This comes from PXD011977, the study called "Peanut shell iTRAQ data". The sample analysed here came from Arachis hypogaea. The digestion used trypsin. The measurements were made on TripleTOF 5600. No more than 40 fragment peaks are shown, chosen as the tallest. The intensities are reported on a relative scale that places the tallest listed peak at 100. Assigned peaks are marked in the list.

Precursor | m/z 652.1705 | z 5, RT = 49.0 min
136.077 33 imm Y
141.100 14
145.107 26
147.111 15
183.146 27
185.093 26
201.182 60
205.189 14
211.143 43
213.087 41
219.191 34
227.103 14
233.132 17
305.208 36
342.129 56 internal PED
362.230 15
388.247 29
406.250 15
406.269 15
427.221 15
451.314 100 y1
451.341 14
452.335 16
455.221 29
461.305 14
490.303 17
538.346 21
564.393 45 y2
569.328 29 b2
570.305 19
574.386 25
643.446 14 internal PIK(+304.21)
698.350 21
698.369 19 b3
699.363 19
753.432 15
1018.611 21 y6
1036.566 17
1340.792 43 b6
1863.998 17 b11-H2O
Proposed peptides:
#1 (+304.21)-TYEPIK(+304.21)PEDLSPLFPDELIK(+304.21), probability 90%
Formula: C131[13C]21H242N31[15N]3O43; Theoretical neutral mass: 3255.8411 Da; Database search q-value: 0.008; Order taken from the database: T1-Y2, P4-K6, P7-F14, P15-L18